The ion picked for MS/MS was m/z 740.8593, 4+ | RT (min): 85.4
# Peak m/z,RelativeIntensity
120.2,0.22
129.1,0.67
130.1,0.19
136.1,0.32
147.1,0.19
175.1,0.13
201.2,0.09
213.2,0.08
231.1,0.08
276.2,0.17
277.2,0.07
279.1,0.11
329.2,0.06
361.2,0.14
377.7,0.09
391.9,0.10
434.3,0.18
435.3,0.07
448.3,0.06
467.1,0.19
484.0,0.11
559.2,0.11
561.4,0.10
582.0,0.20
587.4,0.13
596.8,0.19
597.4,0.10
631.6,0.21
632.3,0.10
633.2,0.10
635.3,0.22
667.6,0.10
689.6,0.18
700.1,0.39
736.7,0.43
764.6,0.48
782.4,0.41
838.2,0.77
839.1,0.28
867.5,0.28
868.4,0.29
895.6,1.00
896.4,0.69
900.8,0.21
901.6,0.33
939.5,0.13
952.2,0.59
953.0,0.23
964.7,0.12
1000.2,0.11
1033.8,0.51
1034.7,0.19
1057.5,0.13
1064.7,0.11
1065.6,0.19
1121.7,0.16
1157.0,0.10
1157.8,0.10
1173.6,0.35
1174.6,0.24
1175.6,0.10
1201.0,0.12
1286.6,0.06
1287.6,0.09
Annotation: y1 +K = 147.1 | y3 +TL = 361.2 | y10++ = 582.0 | y11++ +V = 631.6 | y12++ +H = 700.1 | y12+++ = 467.1 | y13++ +E = 764.6 | y14++ +F = 838.2 | y14+++ = 559.2 | y15+++ +L = 596.8 | y16++ +D = 952.2 | y17++ +Y = 1033.8 | y17+++ = 689.6 | b5 = 635.3 | b6 +F = 782.4 | b6++ = 391.9 | b7 +I = 895.6 | b7++ = 448.3 | b9 +YD = 1173.6 | b10 +L = 1286.6 | y1-H2O = 129.1 | y9-H2O = 1057.5 | b9++ or y5-NH3 = 587.4 | a7 or b21+++ = 867.5 | prec-H2O++++ = 736.7 | immonium F = 120.2 | immonium Y = 136.1 | b9 iso1 = 1174.6
Hits:
1. ESRFDFIYDLFEHVSSRNNQDTLK | high
Modifications: none | Theoretical neutral mass: 2959.4100 Da | Explained intensity: 62% | From protein: Unconventional myosin-X (Myo10, F8VQB6) | Protein's organism: Mus musculus | Measured neutral mass: 2959.408 Da | Stretches of unproven order: E1-D5, S15-D21, T22-L23

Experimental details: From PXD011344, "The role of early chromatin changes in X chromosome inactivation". Sampled organism(s): Mus musculus. Sample conditions: strain: TX1072 female embryonic stem cell line or derived clone; material: embryonic stem cell nuclear extract; extract: anti-FLAG immunoprecipitation, on-bead digest. Digestion of the proteins employed trypsin. Tandem mass spectra were obtained on Orbitrap Fusion by means of HCD fragmentation. Fragment tolerance: 0.5 m/z.